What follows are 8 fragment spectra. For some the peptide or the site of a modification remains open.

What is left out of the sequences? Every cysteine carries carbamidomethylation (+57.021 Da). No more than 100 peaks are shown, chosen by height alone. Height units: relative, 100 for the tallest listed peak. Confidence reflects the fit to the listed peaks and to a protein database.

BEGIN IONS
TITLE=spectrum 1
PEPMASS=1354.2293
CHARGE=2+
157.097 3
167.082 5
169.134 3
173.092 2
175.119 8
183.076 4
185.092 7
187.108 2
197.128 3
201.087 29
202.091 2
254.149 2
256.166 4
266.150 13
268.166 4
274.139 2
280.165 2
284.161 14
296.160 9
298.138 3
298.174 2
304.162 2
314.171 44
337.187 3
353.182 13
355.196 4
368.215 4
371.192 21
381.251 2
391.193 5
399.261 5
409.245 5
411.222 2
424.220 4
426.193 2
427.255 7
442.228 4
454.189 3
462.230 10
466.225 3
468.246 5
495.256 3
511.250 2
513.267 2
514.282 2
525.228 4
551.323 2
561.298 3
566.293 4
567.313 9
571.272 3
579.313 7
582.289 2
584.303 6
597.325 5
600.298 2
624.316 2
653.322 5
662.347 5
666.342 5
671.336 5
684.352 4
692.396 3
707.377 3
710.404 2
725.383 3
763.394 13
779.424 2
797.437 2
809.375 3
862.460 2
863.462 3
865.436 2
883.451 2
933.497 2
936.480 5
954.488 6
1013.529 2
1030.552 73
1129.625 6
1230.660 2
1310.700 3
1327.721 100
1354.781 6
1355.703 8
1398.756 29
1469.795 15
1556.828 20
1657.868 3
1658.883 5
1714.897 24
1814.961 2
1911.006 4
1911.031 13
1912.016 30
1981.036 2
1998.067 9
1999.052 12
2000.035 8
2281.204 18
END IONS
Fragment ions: int. VG (157.097), int. PS-H2O (167.082), int. PV-CO (169.134), a2 (173.092), y1 (175.119), b2-H2O (183.076), int. PS (185.092), int. SV (187.108), int. PV (197.128), b2 (201.087), b2 M+1 (202.091), int. PVG (254.149), int. PSV-H2O (266.150), int. VPA (268.166), int. SVS (274.139), int. LPS-H2O (280.165), int. PSV (284.161), b3-H2O (296.160), int. LPS (298.174), y2 (304.162), b3 (314.171), int. PVGT (355.196), int. PSVS (371.192), y3 (391.193), a4 (399.261), b4-H2O (409.245), b4 (427.255), int. PVGTS (442.228), y4 (462.230), int. PSVSP (468.246), int. PVGTSA (513.267), y5 (561.298), int. PSVSPV (567.313), y6 (662.347), b7-H2O (692.396), b7 (710.404), y7 (763.394), b8-H2O (779.424), b8 (797.437), y8 (862.460), y9 (933.497), y10-NH3 (1013.529), y10 (1030.552), y11 (1129.625), y12 (1230.660), y13-NH3 (1310.700), y13 (1327.721), y14 (1398.756), y15 (1469.795), y16 (1556.828), y17 (1657.868), y17 M+1 (1658.883), y18 (1714.897), y20 (1911.006), y21-NH3 (1981.036), y24 (2281.204)
Match: EALLPSVSPVGTSAAPTVPAVTTVASER
Probability correct: 75%
Could also be: nothing close

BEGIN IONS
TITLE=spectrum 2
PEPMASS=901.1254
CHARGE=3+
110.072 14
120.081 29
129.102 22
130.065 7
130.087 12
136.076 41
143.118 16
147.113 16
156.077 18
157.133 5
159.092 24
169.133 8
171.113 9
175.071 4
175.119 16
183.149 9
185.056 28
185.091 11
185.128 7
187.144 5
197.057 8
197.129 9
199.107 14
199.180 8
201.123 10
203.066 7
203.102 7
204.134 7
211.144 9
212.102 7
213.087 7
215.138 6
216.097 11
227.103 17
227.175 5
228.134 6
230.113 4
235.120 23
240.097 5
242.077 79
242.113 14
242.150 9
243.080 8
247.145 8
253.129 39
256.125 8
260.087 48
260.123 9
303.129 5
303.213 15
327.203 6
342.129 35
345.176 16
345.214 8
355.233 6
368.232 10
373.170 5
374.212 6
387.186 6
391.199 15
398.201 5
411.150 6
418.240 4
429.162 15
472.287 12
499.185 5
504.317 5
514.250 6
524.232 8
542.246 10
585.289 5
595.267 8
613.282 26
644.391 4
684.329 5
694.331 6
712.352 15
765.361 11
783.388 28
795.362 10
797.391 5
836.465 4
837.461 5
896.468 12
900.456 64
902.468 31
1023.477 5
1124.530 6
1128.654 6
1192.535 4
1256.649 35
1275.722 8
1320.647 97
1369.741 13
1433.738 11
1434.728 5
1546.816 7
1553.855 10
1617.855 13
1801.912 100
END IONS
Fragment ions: y1-H2O (129.102), y1-NH3 (130.087), y1 (147.113), a2 (175.071), b2-H2O (185.056), b2 (203.066), b3-H2O (242.077), int. AVA (242.150), b3-H2O M+1 (243.080), b3 (260.087), y2 (303.213), int. PED (342.129), a4 (345.176), int. LAVA (355.233), b4 (373.170), int. DSLA (387.186), y3 (418.240), int. PEDS (429.162), int. PEDSL (542.246), int. PEDSLA (613.282), y6 (795.362), y8 (1023.477), y9 (1124.530), y11-CH4SO (1256.649), y11 (1320.647), y12 (1433.738), y13 (1546.816), y14-CH4SO (1553.855), y14 (1617.855)
Match: DSGLPEDSLAVAILPVTLDTEM[+15.9949]N[+0.9840]RK
Probability correct: 99%
Could also be: nothing close
Calculated mass: 2700.3528 Da
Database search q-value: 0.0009

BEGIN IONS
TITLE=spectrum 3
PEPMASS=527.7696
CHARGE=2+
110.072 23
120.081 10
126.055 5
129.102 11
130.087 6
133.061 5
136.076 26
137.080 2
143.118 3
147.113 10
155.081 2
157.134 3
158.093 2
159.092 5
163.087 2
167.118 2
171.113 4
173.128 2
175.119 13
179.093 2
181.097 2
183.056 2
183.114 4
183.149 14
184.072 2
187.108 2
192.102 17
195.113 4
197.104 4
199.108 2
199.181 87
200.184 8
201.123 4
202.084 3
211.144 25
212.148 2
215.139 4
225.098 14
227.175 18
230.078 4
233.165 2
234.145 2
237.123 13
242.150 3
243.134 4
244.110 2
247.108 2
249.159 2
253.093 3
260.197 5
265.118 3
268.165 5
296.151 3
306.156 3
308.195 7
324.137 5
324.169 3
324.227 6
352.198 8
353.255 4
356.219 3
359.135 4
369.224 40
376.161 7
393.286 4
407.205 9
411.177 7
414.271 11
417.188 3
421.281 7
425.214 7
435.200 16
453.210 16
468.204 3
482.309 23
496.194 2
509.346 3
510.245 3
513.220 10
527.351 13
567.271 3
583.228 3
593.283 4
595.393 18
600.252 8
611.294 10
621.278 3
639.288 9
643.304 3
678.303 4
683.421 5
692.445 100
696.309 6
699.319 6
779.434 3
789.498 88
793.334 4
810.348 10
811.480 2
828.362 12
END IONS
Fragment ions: imm(H) (110.072), y1 (133.061), imm(W) (159.092), a2 (199.181), a2 M+1 (200.184), b2 (227.175), b3 (356.219), y3-NH3 (359.135), y3 (376.161), int. SHW (411.177), int. EVSH (453.210), y4-NH3 (496.194), int. VSHW (510.245), y4 (513.220), y5-NH3 (583.228), y5 (600.252), y6 (699.319), y7-H2O (810.348), y7 (828.362)
Match: LIEVSHWGN
Probability correct: 95%
Could also be: nothing close
Calculated mass: 1053.5243 Da
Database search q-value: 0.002

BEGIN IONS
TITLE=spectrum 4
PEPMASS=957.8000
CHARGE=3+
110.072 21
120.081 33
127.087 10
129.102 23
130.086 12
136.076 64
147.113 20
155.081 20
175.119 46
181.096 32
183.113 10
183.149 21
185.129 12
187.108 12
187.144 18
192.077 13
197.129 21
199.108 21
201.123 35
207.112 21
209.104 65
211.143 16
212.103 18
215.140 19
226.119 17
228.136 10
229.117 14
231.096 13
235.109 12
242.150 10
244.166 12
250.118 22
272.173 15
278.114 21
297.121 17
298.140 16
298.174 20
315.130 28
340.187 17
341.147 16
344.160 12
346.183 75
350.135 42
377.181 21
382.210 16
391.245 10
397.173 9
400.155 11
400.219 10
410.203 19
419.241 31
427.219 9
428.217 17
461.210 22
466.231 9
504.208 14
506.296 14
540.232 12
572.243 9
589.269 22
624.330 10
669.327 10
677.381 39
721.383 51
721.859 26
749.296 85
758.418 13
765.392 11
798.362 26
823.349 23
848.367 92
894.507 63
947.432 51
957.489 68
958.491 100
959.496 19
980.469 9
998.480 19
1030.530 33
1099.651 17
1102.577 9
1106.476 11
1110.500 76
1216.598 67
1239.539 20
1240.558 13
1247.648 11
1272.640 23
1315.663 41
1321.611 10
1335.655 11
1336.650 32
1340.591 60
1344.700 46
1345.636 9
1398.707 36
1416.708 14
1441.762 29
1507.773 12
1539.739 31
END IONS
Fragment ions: imm(H) (110.072), imm(Y) (136.076), y1 (175.119), b2 (209.104), int. GAAD (315.130), int. PLE (340.187), y3 (346.183), a4 (391.245), b4 (419.241), int. PLES (427.219), y4 (461.210), y5-NH3 (572.243), y5 (589.269), y6 (749.296), b7 (758.418), y7 (848.367), y8 (947.432), b11 (1030.530), y9 (1110.500), b13 (1216.598), y10 (1239.539), b14 (1315.663), y11 (1340.591), b15-H2O (1398.707), b15 (1416.708)
Match: AHPIPLESGGAADVTLTEYVVCQDGNR at M+2
Probability correct: 99%
Could also be: nothing close
Calculated mass: 2868.3712 Da
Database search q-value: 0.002
Taxon: Spodoptera frugiperda

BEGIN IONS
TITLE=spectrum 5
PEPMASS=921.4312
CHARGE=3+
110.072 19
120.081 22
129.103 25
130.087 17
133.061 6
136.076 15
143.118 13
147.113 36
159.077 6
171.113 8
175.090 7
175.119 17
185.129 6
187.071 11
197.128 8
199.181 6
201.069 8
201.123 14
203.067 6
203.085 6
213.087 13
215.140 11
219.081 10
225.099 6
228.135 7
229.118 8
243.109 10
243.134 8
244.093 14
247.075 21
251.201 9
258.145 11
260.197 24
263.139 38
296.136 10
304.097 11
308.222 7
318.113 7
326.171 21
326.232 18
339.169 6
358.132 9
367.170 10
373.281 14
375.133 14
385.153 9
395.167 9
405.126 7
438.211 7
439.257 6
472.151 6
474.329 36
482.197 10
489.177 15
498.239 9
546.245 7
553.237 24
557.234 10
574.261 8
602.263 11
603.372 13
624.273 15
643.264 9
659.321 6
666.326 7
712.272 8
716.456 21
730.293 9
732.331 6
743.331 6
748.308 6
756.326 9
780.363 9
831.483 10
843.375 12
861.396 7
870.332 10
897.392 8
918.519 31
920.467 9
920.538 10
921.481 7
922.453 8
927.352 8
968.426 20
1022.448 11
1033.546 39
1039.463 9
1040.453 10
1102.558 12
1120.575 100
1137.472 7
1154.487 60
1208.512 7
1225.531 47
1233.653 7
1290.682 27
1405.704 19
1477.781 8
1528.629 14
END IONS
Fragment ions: imm(H) (110.072), y1-H2O (129.103), y1-NH3 (130.087), int. GL-CO (143.118), y1 (147.113), int. AS (159.077), int. GL (171.113), int. AM-CO (175.090), int. IA (185.129), int. AD (187.071), int. TL-H2O (197.128), int. LS (201.123), int. SD (203.067), int. AM (203.085), int. TL (215.140), a2 (219.081), int. SH (225.099), int. NI (228.135), int. DL (229.118), int. QN (243.109), int. LE (243.134), int. DQ (244.093), b2 (247.075), int. GLS (258.145), y2 (260.197), int. ASH (296.136), int. MDG (304.097), int. DAM (318.113), int. ASHA (367.170), y3 (373.281), b3 (375.133), int. HAAD (395.167), int. SDSD (405.126), b4-NH3 (472.151), y4 (474.329), b4 (489.177), b5 (602.263), y5 (603.372), y6 (716.456), y7 (831.483), b8 (897.392), y8 (918.519), b9 (968.426), y9 (1033.546), b10 (1039.463), y10-H2O (1102.558), y10 (1120.575), b11-NH3 (1137.472), b11 (1154.487), b12-NH3 (1208.512), b12 (1225.531), y11 (1233.653), y12 (1290.682), y13 (1405.704), b15 (1528.629)
Match: MDQNIASHAADAMDGLSDSDLETLLK at M+1
Probability correct: 99%
Could also be: nothing close
Calculated mass: 2760.2582 Da
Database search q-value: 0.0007
Taxon: Spodoptera frugiperda

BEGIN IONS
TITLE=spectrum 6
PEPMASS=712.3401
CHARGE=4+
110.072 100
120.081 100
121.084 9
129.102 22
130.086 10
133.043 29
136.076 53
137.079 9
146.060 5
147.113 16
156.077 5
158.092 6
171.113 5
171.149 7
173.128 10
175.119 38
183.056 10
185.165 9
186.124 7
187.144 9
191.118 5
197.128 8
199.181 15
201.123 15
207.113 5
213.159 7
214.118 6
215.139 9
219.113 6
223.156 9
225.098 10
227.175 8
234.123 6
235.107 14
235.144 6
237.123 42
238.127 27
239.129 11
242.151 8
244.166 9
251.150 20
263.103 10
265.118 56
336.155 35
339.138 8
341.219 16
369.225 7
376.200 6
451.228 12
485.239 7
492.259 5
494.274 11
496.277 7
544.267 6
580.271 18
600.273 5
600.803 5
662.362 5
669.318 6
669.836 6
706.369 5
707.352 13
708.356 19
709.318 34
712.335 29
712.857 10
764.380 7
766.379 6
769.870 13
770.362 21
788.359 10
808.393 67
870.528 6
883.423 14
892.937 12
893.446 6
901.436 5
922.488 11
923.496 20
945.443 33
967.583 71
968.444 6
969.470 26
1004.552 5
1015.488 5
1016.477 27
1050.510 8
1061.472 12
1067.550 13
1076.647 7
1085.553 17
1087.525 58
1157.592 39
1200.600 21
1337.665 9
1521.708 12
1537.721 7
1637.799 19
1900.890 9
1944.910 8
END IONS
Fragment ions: imm(H) (110.072), imm(F) (120.081), imm(F) M+1 (121.084), imm(C(cam)) (133.043), y1-NH3 (158.092), int. SL-CO (173.128), y1 (175.119), int. VN-CO (186.124), int. SL (201.123), int. VN (214.118), int. LH-CO (223.156), int. HS (225.098), a2 (235.107), int. LH (251.150), b2 (263.103), y3 (451.228), y9^2 (544.267), y4 (580.271), b5 (600.273), y10^2 (600.803), y5 (709.318), y13^2 (769.870), b7 (788.359), y6 (808.393), b8-H2O (883.423), y15^2 (892.937), y15^2 M+1 (893.446), b8 (901.436), y7 (945.443), y8 (1016.477), b9 (1061.472), y9 (1087.525), y10 (1200.600), y11 (1337.665), y13-NH3 (1521.708), y14 (1637.799), b17 (1900.890), y16 (1944.910)
Match: FDLHSTSLCFVNSHLAAHVEEFER at M+1
Probability correct: 99%
Could also be: nothing close
Calculated mass: 2844.3290 Da
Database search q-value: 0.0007
Taxon: Spodoptera frugiperda

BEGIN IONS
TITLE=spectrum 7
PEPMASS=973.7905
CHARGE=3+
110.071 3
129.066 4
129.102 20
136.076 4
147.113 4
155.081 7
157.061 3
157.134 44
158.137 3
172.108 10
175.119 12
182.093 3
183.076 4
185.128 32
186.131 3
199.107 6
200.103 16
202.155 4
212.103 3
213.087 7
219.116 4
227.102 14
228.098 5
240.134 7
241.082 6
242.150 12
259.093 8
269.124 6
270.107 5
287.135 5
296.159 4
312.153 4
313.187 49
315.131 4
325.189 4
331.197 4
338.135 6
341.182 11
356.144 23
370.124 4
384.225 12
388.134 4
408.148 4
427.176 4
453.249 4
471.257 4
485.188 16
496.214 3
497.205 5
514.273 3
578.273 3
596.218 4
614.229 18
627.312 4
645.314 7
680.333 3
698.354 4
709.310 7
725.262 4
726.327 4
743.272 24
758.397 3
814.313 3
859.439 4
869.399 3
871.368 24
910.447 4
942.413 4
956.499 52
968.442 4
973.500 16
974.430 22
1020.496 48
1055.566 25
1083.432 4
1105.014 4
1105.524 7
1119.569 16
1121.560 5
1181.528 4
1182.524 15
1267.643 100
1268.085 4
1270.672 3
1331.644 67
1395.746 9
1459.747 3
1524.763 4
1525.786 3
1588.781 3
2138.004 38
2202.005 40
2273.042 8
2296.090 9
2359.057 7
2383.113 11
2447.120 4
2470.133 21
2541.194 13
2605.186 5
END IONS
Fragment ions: a2 (157.134), a2 M+1 (158.137), y1 (175.119), b2 (185.128), b2 M+1 (186.131), int. QAS-H2O (269.124), int. QAS (287.135), b3-NH3 (296.159), int. PDV (312.153), b3 (313.187), int. PEE-H2O (338.135), int. KPD (341.182), int. PEE (356.144), int. EEE-H2O (370.124), b4 (384.225), int. EEE (388.134), b5-H2O (453.249), b5 (471.257), int. PEEE (485.188), y4-CH4SO (514.273), y4 (578.273), int. PEEEE (614.229), b7-H2O (627.312), b7 (645.314), b8-H2O (698.354), y5 (709.310), int. PEEEEE (743.272), y6-CH4SO (758.397), y7-CH4SO (859.439), y8-CH4SO (956.499), y8 (1020.496), y9-CH4SO (1055.566), b21^2 (1105.014), b21^2 M+1 (1105.524), y9 (1119.569), b12-H2O (1182.524), y11-CH4SO (1267.643), y11 (1331.644), y12-CH4SO (1395.746), y12 (1459.747), y13 (1588.781), y18-CH4SO (2138.004), y18 (2202.005), y19 (2273.042), y20-CH4SO (2296.090), y21-CH4SO (2383.113), y21 (2447.120), y22-CH4SO (2470.133), y23 (2605.186)
Match: ALQASSSAPEEEEEKPDVPTLMQQM[+15.9949]R at M+2
Probability correct: 80%
Could also be: ALQASSSAPEEEEEKPDVPTLM[+15.9949]QQMR at M+2 (15%)
Same sequence; the site is what is uncertain.

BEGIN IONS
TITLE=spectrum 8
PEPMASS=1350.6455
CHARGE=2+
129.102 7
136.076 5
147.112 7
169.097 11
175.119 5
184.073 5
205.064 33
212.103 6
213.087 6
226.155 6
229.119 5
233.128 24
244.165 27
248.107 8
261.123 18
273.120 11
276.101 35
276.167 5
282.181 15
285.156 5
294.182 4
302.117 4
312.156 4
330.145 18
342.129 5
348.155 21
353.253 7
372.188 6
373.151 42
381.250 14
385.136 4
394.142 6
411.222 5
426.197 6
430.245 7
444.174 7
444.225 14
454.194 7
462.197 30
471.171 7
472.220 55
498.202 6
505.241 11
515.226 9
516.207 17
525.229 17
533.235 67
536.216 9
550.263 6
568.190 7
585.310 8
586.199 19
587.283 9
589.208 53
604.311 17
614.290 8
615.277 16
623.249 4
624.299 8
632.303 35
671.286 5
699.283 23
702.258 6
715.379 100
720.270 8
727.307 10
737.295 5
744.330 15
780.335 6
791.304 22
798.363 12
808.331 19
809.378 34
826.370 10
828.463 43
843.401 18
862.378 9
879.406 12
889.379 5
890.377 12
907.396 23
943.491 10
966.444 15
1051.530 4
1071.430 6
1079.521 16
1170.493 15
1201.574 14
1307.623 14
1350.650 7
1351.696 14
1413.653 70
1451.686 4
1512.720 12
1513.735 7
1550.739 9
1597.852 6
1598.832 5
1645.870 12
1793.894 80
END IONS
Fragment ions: y1-H2O (129.102), imm(Y) (136.076), y1 (147.112), b2 (205.064), b3-CH4SO (212.103), y2-H2O (226.155), y2 (244.165), a3 (248.107), int. SNA (273.120), b3 (276.101), int. PAI (282.181), int. NAV (285.156), int. VPD (312.156), int. PYS-H2O (330.145), int. PDE (342.129), int. PYS (348.155), int. SNAV (372.188), b4 (373.151), int. VPAI (381.250), int. PYSN (462.197), int. PDEE (471.171), b5-CH4SO (472.220), int. PYSNA (533.235), b5 (536.216), int. PDEED (586.199), b6 (623.249), int. PYSNAV (632.303), int. PDEEDL (699.283), y6 (715.379), b7-NH3 (720.270), b7 (737.295), b8-CH4SO (744.330), a8 (780.335), b8-NH3 (791.304), b8 (808.331), y7 (828.463), b9-CH4SO (843.401), a9 (879.406), b9-H2O (889.379), b9-NH3 (890.377), b9 (907.396), y8 (943.491), y10 (1201.574), precursor^2 (1350.650), y12 (1413.653), y13 (1512.720), y13 M+1 (1513.735), y16 (1793.894)
Match: M[+15.9949]GAPYSNAVPAIVPDEEDLPGW[+31.9898]VPK
Probability correct: 85%
Could also be: nothing close
Calculated mass: 2699.2789 Da
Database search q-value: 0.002

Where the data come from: The study covers Spodoptera frugiperda and Trichoplusia ni. Digestion enzyme: trypsin. Charge deconvolution was applied to those fragments whose charge was readable.